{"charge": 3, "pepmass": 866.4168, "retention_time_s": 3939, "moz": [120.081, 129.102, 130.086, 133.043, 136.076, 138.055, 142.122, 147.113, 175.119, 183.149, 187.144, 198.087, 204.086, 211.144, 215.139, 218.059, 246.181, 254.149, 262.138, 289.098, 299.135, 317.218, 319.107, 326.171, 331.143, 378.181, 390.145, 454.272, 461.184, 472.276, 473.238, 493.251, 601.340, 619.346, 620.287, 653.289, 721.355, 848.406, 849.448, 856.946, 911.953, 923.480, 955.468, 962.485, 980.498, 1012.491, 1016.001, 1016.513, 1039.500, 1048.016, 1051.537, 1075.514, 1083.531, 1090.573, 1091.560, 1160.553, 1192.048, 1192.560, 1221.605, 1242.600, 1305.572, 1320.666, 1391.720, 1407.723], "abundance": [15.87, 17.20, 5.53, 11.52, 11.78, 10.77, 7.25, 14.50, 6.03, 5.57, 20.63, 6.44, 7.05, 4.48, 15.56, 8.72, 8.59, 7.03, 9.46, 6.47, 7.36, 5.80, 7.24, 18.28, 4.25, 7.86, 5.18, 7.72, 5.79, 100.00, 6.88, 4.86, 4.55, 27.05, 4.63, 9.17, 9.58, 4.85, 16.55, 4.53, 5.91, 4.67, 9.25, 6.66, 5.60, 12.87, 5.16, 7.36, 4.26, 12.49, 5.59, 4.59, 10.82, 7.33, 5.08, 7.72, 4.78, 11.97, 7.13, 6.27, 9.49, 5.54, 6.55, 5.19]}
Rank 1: ITGC[+57.0215]AANSGM[+15.9949]NIAVMKNGVN[-17.0265]MFAVK
P(correct): 35%
Alternative assignments: ITGC[+57.0215]AANSGM[+15.9949]NIAVMKN[-17.0265]GVNMFAVK - 35%
The peaks do not settle the modification site.
Peak labels (first sequence): 120.081: imm. F, 129.102: y1-H2O, 130.086: y1-NH3, 133.043: imm. C(cam), 147.113: y1, 187.144: a2, 215.139: b2, 246.181: y2, 254.149: b3-H2O, 289.098: internal GC[+57.0215]A, 317.218: y3, 319.107: internal TGC[+57.0215], 390.145: internal TGC[+57.0215]A, 911.953: y17(2+), 955.468: y18(2+), 962.485: y9, 980.498: y19-CH4SO(2+), 1012.491: y19(2+), 1039.500: y20-NH3(2+), 1048.016: y20(2+), 1083.531: y21(2+), 1090.573: y10, 1192.048: y23(2+), 1192.560: y23(2+) M+1, 1221.605: y11, 1320.666: y12, 1391.720: y13

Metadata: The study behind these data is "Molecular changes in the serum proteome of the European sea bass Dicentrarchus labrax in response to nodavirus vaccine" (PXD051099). The sample was obtained from Dicentrarchus labrax. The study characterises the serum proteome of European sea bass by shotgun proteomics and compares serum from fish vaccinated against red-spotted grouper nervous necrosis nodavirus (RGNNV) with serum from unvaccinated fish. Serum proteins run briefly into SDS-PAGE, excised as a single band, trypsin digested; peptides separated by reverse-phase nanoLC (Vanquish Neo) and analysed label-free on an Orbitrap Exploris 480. Recorded for this sample: material: blood serum. Protease: trypsin. Instrument | Orbitrap Exploris 480.